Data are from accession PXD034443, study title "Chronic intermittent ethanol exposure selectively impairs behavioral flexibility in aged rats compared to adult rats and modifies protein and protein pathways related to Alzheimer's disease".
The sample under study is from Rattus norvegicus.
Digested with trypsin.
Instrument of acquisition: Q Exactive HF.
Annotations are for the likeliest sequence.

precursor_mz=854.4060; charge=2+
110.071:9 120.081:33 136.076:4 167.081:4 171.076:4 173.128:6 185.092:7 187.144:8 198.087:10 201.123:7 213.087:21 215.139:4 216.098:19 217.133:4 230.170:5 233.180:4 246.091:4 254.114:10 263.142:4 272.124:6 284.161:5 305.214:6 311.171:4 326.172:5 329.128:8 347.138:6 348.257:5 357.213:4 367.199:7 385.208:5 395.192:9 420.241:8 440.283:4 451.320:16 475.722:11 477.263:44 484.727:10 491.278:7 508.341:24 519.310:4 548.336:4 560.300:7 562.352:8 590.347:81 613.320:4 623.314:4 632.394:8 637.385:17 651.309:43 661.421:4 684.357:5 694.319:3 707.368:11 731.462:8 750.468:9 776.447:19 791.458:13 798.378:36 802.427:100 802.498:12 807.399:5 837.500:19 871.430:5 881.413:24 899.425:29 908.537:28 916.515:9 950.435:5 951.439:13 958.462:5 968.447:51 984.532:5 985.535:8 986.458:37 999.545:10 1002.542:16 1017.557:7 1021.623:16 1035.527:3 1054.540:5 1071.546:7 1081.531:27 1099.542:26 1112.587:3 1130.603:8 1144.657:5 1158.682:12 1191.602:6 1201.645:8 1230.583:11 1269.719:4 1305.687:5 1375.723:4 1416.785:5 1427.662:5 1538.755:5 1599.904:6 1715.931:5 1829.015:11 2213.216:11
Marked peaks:
- b6-H2O, 968.447
- b3, 651.309
- b6, 986.458
- b4, 798.378
- immonium F, 120.081
- b5, 899.425
- b7-H2O, 1081.531
- b7, 1099.542
- b5-H2O, 881.413
- b8, 1230.583
- b1, 420.241
- internal-MNT-H2O, 329.128
- b2, 491.278
- a7, 1071.546
- whole tag, 305.214
- internal-MNT, 347.138
- a5, 871.430
- a6, 958.462
- b10-H2O, 1427.662
- y2, 263.142
- a3, 623.314
Candidates, best first: {"[+304.2071]-DAC[+57.0215]FTSLMNTLM": "secure"}
Mods: a TMTpro tag on the N-terminus and carbamidomethylation on C3
Elemental formula: C66[13C]7H119N15[15N]2O23S3
Theoretical neutral mass: 1706.8002 Da
Mass error: -1.6 ppm
Share of listed intensity explained: 31%
Cleavages seen: 9 of 11
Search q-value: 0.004
Observed mass: 1706.797 Da
Cleavage: one end was not made by the enzyme